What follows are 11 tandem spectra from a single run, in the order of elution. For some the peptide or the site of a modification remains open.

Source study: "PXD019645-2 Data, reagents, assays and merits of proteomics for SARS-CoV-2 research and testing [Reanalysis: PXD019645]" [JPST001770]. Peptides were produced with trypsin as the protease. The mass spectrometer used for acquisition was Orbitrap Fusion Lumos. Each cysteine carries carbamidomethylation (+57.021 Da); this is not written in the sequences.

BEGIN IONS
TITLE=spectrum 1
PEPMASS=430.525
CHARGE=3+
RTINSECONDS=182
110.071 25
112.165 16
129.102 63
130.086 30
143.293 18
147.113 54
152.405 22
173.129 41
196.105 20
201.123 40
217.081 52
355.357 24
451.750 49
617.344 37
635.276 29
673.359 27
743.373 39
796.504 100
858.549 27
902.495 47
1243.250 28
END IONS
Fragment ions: no assignments
Assignment: not identified

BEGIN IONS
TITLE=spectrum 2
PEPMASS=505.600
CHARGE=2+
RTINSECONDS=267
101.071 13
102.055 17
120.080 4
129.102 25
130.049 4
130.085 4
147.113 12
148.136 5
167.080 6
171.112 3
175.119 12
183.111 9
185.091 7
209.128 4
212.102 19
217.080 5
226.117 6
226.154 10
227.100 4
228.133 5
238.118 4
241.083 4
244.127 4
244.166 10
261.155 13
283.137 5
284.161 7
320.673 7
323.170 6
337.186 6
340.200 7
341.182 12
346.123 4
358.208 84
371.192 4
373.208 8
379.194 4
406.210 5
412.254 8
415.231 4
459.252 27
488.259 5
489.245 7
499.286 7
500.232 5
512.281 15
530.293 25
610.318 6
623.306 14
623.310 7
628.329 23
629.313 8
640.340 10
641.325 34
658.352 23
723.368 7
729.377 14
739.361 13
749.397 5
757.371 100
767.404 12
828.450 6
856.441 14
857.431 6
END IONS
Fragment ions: no assignments
Assignment: not identified

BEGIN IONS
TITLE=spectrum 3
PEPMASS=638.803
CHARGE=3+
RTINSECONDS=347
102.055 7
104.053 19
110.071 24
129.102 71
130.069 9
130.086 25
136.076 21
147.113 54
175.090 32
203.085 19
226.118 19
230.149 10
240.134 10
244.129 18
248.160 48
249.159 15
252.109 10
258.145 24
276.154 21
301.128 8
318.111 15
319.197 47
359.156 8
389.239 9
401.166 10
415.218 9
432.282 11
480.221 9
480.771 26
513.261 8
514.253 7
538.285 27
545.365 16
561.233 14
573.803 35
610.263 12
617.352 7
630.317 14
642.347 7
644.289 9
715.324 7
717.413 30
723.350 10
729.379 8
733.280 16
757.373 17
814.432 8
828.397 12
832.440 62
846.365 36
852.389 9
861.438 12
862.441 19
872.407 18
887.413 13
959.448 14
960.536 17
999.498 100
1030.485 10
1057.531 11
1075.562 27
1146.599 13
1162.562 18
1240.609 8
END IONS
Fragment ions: no assignments
Assignment: none found

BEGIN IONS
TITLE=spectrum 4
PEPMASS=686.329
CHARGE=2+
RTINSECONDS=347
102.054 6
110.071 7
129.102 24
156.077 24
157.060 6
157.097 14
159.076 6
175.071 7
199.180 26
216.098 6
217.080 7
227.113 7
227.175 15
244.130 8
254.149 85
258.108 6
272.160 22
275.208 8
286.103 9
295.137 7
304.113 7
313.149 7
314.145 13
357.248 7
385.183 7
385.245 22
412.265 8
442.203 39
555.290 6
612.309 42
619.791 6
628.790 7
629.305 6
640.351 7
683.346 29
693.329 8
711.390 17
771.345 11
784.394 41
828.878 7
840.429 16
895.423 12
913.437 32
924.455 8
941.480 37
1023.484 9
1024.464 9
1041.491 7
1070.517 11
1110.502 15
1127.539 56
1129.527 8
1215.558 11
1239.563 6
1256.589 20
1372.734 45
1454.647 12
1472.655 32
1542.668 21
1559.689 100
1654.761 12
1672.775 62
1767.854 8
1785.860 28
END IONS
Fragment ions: no assignments
Assignment: no peptide assigned

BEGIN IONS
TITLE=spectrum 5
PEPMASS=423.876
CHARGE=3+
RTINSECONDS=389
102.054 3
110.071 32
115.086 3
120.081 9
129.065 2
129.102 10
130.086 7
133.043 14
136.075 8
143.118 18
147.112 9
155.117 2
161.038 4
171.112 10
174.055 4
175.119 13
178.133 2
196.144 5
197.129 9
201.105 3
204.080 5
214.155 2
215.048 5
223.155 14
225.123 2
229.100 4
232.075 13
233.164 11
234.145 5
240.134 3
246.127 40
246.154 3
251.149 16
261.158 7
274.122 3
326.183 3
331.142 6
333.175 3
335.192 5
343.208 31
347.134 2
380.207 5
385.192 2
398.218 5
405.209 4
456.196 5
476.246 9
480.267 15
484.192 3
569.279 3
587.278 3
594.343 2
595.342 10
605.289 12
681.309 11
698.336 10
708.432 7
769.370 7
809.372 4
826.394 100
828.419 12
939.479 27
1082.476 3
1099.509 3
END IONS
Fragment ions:
175.119  y(1) +R
246.154  y(2) +A
343.208  y(3) +P
939.479  y(9)
1099.509  y(10) +C
171.112  b(2) +AV
331.142  b(3) +C
326.183  y(3)-NH3
1082.476  y(10)-NH3
143.118  a(2)
133.043  imm(C(cam))
Assignment: AVCGGQWAPPAR, 0.50 / something else, 0.50

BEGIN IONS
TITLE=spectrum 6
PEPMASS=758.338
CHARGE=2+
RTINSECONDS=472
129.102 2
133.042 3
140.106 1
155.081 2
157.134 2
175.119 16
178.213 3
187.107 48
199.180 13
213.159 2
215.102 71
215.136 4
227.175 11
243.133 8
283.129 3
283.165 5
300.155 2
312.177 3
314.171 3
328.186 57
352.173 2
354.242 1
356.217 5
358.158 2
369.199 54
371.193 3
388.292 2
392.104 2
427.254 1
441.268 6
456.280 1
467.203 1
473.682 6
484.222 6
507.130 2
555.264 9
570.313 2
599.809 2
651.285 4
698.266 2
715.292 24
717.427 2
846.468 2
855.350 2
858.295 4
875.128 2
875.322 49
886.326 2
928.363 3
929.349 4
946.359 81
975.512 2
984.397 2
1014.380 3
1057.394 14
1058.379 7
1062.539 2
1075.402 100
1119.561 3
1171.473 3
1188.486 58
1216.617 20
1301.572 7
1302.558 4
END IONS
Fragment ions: no assignments
Assignment: no peptide assigned

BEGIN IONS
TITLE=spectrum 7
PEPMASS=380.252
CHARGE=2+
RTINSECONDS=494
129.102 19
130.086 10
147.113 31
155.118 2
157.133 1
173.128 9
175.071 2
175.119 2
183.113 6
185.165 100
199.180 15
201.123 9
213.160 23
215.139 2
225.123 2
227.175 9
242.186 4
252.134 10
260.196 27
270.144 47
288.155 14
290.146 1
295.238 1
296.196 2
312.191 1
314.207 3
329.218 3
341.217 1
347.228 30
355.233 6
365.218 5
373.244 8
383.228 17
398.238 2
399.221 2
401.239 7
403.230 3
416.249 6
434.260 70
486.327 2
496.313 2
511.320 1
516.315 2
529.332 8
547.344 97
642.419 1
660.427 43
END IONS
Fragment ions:
147.113  y(1) +K
260.196  y(2) +L
347.228  y(3) +S
434.260  y(4) +S
547.344  y(5) +I
660.427  y(6) +L
213.160  b(2) +VL
129.102  y(1)-H2O
130.086  y(1)-NH3
242.186  y(2)-H2O
329.218  y(3)-H2O
416.249  y(4)-H2O
529.332  y(5)-H2O
642.419  y(6)-H2O
185.165  a(2)
173.128  internal-IS-CO
175.071  internal-SS
183.113  internal-IS-H2O
199.180  internal-LI-CO
201.123  internal-IS
227.175  internal-LI
270.144  internal-ISS-H2O
288.155  internal-ISS
296.196  internal-LIS-H2O
314.207  internal-LIS
401.239  internal-LISS
Assignment: VLISSLK, 0.50 / VILSSLK, 0.50
These differ only by I and L, which have the same mass.

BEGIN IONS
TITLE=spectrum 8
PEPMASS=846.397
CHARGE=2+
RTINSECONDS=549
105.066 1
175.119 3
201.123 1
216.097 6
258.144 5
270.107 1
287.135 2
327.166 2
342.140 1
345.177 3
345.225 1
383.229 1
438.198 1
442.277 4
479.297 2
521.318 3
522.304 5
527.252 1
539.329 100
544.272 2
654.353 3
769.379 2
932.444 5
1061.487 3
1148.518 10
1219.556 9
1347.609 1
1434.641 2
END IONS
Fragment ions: no assignments
Assignment: unidentified

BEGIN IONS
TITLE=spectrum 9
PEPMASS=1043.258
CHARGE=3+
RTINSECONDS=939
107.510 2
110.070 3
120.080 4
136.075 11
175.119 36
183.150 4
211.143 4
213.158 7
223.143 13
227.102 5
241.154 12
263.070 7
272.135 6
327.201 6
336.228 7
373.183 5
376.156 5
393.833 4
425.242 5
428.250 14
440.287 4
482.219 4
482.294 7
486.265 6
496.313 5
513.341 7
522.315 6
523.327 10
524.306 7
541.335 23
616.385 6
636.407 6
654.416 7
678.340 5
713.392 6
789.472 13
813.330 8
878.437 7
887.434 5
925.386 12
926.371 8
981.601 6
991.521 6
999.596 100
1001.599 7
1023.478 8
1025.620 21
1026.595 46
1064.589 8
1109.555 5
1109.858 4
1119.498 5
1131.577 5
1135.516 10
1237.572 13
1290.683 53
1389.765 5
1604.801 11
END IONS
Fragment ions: no assignments
Assignment: no reliable match

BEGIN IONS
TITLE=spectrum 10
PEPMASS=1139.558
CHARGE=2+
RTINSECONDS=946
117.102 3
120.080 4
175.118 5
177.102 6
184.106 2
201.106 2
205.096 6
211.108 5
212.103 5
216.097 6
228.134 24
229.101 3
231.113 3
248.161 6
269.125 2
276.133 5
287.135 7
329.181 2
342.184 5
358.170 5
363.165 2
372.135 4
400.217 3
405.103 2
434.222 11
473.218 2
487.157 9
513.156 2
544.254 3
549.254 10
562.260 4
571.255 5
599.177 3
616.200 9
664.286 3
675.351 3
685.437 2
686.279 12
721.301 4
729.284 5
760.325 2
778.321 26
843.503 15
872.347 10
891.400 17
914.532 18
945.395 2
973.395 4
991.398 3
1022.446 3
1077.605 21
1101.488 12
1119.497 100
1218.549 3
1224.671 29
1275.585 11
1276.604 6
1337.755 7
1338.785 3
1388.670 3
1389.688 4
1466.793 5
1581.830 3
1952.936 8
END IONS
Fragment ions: no assignments
Assignment: not identified

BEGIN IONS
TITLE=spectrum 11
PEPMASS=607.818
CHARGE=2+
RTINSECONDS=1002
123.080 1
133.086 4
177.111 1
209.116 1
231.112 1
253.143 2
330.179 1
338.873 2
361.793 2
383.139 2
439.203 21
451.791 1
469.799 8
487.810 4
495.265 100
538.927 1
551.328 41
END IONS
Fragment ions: no assignments
Assignment: none found